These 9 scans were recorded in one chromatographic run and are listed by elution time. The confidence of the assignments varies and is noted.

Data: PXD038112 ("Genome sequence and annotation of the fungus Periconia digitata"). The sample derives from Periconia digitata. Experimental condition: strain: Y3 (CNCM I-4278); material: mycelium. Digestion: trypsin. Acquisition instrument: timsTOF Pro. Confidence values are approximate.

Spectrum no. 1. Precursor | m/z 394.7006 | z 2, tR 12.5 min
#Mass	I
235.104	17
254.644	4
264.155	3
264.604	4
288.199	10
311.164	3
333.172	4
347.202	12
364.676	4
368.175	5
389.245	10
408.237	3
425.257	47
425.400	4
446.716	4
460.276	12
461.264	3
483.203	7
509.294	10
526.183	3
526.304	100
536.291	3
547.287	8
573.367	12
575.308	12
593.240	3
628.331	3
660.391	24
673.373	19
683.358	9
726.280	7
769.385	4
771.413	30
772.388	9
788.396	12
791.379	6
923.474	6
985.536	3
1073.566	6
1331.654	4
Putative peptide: unassigned
Observed mass: 787.387 Da

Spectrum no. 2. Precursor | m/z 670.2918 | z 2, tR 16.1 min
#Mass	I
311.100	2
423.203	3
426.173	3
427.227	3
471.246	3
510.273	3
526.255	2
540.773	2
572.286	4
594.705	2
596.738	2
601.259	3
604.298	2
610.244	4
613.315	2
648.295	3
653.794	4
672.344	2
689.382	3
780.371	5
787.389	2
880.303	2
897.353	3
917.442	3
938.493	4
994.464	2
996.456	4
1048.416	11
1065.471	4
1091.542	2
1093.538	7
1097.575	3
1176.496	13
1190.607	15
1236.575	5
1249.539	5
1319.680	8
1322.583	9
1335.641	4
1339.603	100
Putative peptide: YKDC[Carbamidomethyl]MAGYGFK (confidence 0.50)
Observed mass: 1338.569 Da
Fragment assignments: 1176.50: y10; 1048.42: y9

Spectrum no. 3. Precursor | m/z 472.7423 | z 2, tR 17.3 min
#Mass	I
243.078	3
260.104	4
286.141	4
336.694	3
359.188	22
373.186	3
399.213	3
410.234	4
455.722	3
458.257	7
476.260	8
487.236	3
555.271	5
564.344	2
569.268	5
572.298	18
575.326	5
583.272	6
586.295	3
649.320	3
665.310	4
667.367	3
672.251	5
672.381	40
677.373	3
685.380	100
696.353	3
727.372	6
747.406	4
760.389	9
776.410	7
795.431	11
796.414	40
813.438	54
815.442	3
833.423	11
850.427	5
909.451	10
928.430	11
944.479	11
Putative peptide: MQNVLDPK (confidence 0.40)
Observed mass: 943.470 Da
Fragment assignments: 685.38: y6; 813.44: y7; 796.41: y7-NH3; 359.19: y3; 944.48: parent; 795.43: y7-H2O; 569.27: b5-NH3; 260.10: b2; 243.08: b2-NH3; 586.30: b5; 667.37: y6-H2O

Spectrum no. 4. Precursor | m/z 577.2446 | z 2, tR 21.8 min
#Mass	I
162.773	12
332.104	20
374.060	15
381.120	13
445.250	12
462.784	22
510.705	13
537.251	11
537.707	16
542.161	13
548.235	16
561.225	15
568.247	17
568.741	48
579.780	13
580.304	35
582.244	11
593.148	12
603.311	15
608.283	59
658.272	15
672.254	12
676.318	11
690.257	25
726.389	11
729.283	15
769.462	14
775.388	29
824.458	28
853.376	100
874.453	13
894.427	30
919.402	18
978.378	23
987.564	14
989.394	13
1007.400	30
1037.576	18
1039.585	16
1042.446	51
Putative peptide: WNNMAQMMK (confidence 0.55)
Observed mass: 1152.475 Da
Fragment assignments: 853.38: y7; 608.28: y5; 568.74: parent-NH3 2+; 1007.40: b8; 568.25: parent-H2O 2+; 989.39: b8-H2O; 537.25: y4

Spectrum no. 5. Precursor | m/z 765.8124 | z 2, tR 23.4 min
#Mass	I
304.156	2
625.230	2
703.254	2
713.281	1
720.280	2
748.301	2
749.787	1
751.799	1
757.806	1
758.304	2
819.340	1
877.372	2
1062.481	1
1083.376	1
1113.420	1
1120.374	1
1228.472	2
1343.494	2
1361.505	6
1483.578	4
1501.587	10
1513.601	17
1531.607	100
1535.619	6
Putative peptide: none found
Observed mass: 1529.610 Da

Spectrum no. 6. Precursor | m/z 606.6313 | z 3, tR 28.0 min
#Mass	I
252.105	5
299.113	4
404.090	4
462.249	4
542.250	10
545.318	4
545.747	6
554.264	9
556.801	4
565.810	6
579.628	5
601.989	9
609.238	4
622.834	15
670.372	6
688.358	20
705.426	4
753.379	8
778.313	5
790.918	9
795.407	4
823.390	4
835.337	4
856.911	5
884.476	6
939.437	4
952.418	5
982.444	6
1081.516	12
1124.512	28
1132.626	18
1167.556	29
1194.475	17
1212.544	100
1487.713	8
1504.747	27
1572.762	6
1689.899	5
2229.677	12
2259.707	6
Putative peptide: EALEMNPESLHGLIHK (confidence 0.50)
Observed mass: 1816.872 Da
Fragment assignments: 1504.75: y13; 688.36: y12 2+; 622.83: y11 2+; 1487.71: y13-NH3; 565.81: y10 2+

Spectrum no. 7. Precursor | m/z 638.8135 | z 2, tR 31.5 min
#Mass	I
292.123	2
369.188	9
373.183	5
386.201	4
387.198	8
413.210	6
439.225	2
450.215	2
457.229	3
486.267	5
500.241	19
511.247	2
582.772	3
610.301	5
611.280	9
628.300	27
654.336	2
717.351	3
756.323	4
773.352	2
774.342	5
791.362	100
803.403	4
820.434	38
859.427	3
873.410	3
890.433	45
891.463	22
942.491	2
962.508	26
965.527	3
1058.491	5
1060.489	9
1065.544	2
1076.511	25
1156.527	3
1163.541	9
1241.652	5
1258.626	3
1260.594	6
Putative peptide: unidentified
Observed mass: 1275.612 Da

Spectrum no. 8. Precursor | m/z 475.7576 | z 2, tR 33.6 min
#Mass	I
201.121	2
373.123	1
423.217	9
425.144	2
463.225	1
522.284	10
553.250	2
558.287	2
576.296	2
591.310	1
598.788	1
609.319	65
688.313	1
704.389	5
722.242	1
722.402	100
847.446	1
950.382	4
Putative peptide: DIISVFEK (confidence 0.90)
Modified residues: none
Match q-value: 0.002
Protein's organism: Periconia digitata
Observed mass: 949.501 Da
Fragment assignments: 722.40: y6; 609.32: y5; 522.28: y4; 423.22: y3; 704.39: y6-H2O; 201.12: a2; 591.31: y5-H2O

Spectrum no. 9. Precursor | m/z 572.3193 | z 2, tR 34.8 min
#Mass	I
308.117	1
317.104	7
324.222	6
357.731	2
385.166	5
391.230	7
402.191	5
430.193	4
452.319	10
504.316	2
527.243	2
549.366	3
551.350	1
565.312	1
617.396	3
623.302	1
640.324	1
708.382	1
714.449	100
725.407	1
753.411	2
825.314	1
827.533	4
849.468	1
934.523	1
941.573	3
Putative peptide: unknown
Observed mass: 1142.624 Da